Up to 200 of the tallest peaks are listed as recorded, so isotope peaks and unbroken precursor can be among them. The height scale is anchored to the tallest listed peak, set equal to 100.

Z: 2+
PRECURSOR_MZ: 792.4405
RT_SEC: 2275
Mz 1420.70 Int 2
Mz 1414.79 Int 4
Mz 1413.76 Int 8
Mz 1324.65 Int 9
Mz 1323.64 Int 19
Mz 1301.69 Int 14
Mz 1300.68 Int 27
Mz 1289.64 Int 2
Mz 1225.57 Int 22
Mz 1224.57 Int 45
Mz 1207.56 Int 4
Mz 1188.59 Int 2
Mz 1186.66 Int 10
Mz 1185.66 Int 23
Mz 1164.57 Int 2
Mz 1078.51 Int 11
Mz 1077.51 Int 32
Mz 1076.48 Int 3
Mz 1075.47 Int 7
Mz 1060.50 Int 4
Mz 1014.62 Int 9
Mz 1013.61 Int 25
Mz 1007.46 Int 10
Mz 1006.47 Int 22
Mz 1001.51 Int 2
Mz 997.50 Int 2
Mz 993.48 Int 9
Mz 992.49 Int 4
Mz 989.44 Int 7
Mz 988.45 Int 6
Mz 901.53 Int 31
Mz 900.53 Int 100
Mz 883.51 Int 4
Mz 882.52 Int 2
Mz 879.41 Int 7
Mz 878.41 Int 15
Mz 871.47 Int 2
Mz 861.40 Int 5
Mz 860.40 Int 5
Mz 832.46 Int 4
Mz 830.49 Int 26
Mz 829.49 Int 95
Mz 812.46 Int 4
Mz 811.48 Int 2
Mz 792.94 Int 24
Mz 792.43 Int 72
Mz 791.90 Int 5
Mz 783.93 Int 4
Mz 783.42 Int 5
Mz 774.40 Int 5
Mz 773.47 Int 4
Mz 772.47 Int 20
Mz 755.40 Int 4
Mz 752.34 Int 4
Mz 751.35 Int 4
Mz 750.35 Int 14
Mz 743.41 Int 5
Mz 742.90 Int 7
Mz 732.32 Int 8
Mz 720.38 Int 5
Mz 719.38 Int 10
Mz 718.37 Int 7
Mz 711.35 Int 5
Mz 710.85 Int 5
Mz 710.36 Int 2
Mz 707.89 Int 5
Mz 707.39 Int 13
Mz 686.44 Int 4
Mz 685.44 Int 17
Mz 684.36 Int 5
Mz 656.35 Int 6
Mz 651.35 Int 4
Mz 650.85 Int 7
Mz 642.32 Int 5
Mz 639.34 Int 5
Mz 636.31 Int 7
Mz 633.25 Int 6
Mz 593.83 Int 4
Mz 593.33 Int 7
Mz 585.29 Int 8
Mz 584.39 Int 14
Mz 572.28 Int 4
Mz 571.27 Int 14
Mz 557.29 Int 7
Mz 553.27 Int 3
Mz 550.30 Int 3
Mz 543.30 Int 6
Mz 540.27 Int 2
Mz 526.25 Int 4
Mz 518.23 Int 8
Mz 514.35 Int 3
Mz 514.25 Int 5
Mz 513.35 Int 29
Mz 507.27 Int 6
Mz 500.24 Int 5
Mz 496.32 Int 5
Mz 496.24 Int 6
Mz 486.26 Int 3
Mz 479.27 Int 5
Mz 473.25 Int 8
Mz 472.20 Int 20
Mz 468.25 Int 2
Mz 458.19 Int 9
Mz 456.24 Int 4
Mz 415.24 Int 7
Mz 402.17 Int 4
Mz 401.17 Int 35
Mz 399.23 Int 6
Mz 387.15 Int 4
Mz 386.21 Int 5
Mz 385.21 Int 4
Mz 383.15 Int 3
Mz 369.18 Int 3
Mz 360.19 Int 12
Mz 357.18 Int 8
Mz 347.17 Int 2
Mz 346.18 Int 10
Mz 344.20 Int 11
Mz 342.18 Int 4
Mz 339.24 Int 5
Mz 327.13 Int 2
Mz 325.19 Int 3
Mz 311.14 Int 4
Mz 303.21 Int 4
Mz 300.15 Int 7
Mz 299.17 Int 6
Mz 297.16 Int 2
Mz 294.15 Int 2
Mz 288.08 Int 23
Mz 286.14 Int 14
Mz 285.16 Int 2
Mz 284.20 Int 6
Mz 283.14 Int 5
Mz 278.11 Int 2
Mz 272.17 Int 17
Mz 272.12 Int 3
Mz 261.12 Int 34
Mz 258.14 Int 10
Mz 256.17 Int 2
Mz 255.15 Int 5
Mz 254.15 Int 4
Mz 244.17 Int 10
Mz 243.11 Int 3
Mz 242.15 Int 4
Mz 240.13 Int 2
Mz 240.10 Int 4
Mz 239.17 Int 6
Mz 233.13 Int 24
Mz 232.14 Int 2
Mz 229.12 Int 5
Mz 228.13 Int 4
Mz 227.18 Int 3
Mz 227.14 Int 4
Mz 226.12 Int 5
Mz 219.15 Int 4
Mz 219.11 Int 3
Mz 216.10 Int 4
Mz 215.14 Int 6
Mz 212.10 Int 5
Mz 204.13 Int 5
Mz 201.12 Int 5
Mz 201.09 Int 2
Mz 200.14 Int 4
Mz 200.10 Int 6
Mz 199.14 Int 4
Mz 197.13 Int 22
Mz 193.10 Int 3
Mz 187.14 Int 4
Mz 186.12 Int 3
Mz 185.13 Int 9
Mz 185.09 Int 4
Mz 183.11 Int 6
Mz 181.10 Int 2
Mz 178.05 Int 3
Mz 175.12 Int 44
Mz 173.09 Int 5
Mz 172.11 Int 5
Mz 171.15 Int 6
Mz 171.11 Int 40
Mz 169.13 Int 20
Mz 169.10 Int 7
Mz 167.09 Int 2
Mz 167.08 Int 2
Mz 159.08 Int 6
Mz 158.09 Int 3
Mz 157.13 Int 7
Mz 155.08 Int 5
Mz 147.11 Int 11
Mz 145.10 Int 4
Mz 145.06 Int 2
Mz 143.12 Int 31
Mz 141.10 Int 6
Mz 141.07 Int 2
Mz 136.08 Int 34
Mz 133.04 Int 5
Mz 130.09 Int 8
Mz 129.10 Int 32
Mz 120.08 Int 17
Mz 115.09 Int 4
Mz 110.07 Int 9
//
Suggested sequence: VALDD(+57.02)LAGSTAPLKR - strong
Modifications: carbamidomethylation on D5
Explained intensity: 41%
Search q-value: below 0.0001
Protein match: Uncharacterized protein (PTTT1_LOCUS52891, A0A8J9XAA0)
Taxon: Phaeodactylum tricornutum
Neutral mass: 1582.866 Da
Order taken from the database: P12-L13
Peak annotations:
143.12  a2
158.09  y1-NH3
171.11  b2
175.12  y1
216.10  AGS internal
242.15  LAG internal
284.20  b3
300.15  ALD internal
303.21  y2
339.24  PLK internal
357.18  D(+57.02)LA internal
399.23  b4
401.17  LDD(+57.02) internal
402.17  LDD(+57.02) internal isotope
472.20  ALDD(+57.02) internal
496.32  y4-NH3
513.35  y4
514.25  LDD(+57.02)L internal
514.35  y4 isotope
553.27  b5-H2O
571.27  b5
572.28  b5 isotope
584.39  y5
593.33  y11++
593.83  y11++ isotope
650.85  y12++
651.35  y12++ isotope
684.36  b6
685.44  y6
686.44  y6 isotope
707.39  y13++
707.89  y13++ isotope
742.90  y14++
743.41  y14++ isotope
772.47  y7
773.47  y7 isotope
811.48  y8-H2O
812.46  y8-NH3
829.49  y8
830.49  y8 isotope
882.52  y9-H2O
883.51  y9-NH3
900.53  y9
901.53  y9 isotope
1013.61  y10
1014.62  y10 isotope
1185.66  y11
1186.66  y11 isotope
1300.68  y12
1301.69  y12 isotope
1413.76  y13

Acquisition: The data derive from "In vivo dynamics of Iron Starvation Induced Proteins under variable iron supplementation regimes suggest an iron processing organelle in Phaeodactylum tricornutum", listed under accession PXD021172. organism=Phaeodactylum tricornutum. Recorded for this sample: material: cells. The peptides result from digestion with trypsin. Tandem mass spectra were obtained on Q Exactive Plus.